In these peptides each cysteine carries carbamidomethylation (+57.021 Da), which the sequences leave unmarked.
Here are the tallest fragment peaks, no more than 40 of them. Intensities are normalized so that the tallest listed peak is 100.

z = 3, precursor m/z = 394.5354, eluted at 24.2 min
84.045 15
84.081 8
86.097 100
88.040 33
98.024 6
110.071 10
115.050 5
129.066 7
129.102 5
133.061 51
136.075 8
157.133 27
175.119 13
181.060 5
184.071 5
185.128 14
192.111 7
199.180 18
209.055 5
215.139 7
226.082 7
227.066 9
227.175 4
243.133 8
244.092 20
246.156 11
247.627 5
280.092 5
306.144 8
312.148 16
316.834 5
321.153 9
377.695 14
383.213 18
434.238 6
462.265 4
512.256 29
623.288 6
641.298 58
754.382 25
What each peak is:
175.12: y1
246.16: y2
383.21: y3
192.11: y3^2
512.26: y4
641.30: y5
321.15: y5^2
754.38: y6
377.70: y6^2
434.24: y7^2
244.09: b2
247.63: y4-18^2
623.29: y5-18
312.15: y5-18^2
226.08: b2-18
227.07: b2-17
88.04: a1
157.13: internal-AL-28
185.13: internal-AL
199.18: internal-LI-28
215.14: internal-IE-28
227.18: internal-LI
243.13: internal-IE
84.05: Imm-E-18
86.10: Imm-L/I
110.07: Imm-H
Leading candidate: DQALIEEHAR
P(correct): 0.99
Chemical formula: C49H80N16O18
Protein: Actinin, alpha 1 (ACTN1, A0A671YBY3)
Location: 615-624
Organism: Sparus aurata
Observed mass: 1180.584 Da

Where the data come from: Derived from Sparus aurata. Recorded for this sample: material: skin mucus; treatment: hypoxia. The protease here was trypsin. Spectra from Q Exactive.